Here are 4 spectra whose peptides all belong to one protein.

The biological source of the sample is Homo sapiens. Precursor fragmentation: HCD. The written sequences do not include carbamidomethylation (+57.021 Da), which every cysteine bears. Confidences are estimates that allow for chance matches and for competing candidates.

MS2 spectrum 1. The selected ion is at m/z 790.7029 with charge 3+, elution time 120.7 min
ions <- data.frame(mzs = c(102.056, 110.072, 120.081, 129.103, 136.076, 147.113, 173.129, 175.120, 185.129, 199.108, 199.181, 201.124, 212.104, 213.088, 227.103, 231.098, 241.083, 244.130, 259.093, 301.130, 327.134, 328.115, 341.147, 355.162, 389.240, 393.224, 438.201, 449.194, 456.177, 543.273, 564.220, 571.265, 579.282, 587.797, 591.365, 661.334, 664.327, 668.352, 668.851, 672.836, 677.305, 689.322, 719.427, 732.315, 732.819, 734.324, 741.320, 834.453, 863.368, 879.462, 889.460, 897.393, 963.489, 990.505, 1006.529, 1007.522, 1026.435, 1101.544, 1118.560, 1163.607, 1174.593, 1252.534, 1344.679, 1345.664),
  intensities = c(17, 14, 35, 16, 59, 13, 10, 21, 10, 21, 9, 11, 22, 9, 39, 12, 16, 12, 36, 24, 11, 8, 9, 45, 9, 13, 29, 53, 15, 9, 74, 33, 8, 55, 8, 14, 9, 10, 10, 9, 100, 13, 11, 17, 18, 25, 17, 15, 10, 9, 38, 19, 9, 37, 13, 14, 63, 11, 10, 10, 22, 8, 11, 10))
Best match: YHNGVYYEPEQTVLIDNCR
Probability correct: 0.99
Ions assigned:
677.305,y5+
564.220,y4+
1026.435,b8+
136.076,imm. Y
449.194,y3+
355.162,int PEQ
227.103,int EP
889.460,y7+
990.505,y8+
571.265,b5+
734.324,b6+
301.130,b2+
175.120,y1+
199.108,int EP-CO
897.393,b7+
732.819,b12-NH3++
741.320,b12++
732.315,b12-H2O++
102.056,imm. E
456.177,int YYE
110.072,imm. H
1101.544,y9-NH3+
201.124,int TV
327.134,int YY
1344.679,y11+
173.129,int TV-CO
1118.560,y9+
664.327,y11-NH3++
672.836,y11++
543.273,a5+
1252.534,b10+

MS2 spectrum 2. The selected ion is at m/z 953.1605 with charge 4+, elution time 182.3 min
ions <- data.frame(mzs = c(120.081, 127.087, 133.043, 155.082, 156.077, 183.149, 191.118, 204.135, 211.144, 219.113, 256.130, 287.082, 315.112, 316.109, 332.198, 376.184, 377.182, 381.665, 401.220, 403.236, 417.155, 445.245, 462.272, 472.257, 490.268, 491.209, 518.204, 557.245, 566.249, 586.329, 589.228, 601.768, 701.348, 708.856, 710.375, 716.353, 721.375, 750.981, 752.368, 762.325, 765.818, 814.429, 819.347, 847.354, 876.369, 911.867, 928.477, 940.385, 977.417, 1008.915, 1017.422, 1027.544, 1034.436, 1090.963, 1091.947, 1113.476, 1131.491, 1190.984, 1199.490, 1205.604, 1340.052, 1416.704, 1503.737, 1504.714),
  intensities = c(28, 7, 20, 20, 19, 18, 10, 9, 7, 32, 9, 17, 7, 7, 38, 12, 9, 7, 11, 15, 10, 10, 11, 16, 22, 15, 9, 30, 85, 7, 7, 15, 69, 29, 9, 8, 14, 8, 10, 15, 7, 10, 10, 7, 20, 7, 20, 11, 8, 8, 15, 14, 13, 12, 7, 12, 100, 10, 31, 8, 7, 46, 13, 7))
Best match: GSCPTCPEDRLEQYEGPGFCGPLAPGTGGPFTTCH
Probability correct: 0.99
Ions assigned:
1131.491,y11+
566.249,y11++
1199.490,b21++
557.245,y11-H2O++
120.081,imm. F
876.369,y8+
133.043,imm. C(cam)
155.082,int GP
156.077,y1+
183.149,int PL-CO
287.082,b3-H2O+
762.325,y6+
1017.422,b18++
601.768,y12++
1034.436,y10+
1090.963,b19++
1113.476,y11-H2O+
940.385,b16++
819.347,y7+
417.155,y3+
518.204,y4+
256.130,int PGT
977.417,y9+
1008.915,b18-NH3++
847.354,b14++
211.144,int PL
127.087,int GP-CO
381.665,y6++
911.867,b15++
315.112,int CGP
316.109,y2+
765.818,b13++

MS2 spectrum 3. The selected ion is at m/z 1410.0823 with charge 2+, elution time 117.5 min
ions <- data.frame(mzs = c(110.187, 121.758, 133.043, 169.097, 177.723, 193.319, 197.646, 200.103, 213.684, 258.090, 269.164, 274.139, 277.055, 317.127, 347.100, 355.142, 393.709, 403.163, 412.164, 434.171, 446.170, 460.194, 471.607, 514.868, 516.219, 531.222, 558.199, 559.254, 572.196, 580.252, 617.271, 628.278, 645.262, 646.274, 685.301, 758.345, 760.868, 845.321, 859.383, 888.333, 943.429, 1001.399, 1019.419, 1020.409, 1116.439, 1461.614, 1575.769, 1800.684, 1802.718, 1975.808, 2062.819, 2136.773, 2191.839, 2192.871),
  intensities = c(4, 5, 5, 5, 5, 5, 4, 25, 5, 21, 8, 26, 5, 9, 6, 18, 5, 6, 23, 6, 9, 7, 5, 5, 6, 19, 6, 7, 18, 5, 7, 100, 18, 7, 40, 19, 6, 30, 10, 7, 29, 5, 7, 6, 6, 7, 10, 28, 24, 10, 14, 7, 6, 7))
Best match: AQVGCEITCPENSHYEVCGPPCPAS
Probability correct: 0.99
Ions assigned:
628.278,y6+
685.301,y7+
845.321,y8+
274.139,y3+
200.103,b2+
412.164,int CGPP
258.090,int CP
758.345,b7+
531.222,y5+
355.142,int PPC
645.262,b6+
859.383,b8+
446.170,int VGCE
317.127,int VGC
1019.419,b9+
617.271,a6+
403.163,int CEI
434.171,y4+
347.100,int GCE
516.219,b5+
1001.399,b9-H2O+
133.043,imm. C(cam)
169.097,int PA

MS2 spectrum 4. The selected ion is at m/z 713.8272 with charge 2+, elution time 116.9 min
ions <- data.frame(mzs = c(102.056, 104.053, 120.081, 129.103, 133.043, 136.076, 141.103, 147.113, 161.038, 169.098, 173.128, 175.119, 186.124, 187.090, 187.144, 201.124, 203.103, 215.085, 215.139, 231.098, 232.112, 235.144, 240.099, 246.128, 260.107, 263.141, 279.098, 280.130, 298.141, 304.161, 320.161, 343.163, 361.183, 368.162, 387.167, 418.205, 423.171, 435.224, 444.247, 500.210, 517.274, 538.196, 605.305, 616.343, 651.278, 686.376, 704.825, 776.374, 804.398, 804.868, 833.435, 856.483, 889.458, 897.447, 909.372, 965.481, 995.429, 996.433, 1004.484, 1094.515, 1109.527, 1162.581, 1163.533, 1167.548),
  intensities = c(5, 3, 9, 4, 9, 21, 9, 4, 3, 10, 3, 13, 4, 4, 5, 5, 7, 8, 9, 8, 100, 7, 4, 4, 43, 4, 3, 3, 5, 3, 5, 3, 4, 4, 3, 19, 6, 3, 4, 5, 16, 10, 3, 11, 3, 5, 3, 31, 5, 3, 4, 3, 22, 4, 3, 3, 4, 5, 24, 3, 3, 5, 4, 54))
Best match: CVYDLCVVGGER
Probability correct: 0.99
Ions assigned:
232.112,a2+
1167.548,y10+
260.107,b2+
776.374,y7+
1004.484,y9+
889.458,y8+
136.076,imm. Y
418.205,y4+
517.274,y5+
175.119,y1+
616.343,y6+
538.196,b4+
133.043,a1+
235.144,int VY-CO
423.171,b3+
102.056,imm. E
263.141,int VY
361.183,y3+
279.098,int YD
343.163,int VGGE
651.278,b5+
704.825,precursor-H2O++
304.161,y2+

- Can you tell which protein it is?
  IgGFc-binding protein (FCGBP, Q9Y6R7).